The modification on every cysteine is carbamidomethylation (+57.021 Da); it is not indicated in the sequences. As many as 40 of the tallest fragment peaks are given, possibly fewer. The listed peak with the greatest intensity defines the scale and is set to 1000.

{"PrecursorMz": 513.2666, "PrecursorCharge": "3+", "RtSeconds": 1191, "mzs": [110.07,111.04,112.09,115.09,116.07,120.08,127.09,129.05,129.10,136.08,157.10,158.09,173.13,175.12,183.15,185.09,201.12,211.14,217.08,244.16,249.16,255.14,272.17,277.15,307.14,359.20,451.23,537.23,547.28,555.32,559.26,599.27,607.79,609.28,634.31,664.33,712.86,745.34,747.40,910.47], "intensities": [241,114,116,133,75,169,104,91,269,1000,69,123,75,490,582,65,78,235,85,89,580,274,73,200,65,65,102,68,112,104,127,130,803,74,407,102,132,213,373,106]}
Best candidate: IPLPSERPAGCGQR (99%)
Precursor error: -3.3 ppm | Explained intensity: 38% | Backbone bonds with an ion: 7 of 13 | Protein match: Coagulation factor XII (F12, A0ABM5C3P6) | Residues: 359-372 | Observed mass: 1536.778 Da
Ions assigned: 175.12 (y1); 745.34 (y7); 451.23 (y8^2); 559.26 (y10^2); 607.79 (y11^2); 664.33 (y12^2); 712.86 (y13^2); 211.14 (b2); 158.09 (y1-NH3); 599.27 (y11-NH3^2); 183.15 (a2); 112.09 (imm R-NH3)

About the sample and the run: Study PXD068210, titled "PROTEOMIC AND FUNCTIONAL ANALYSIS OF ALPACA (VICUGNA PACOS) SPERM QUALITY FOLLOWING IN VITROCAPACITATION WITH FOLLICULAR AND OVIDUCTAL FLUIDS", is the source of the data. Organism: Vicugna pacos. Fluids centrifuged and filtered; 20 µg protein run into 10% SDS-PAGE, Coomassie stained, lane excised, reduced, alkylated, trypsin in-gel digested, Zip-Tip C18 desalted; nanoLC (EASY-nLC 1000) on Q Exactive, data-dependent MS/MS. Sample conditions: material: follicular fluid; time: preovulatory (7-9 mm follicles). Digest: trypsin. MS2 spectra: HCD, acquired on Q Exactive.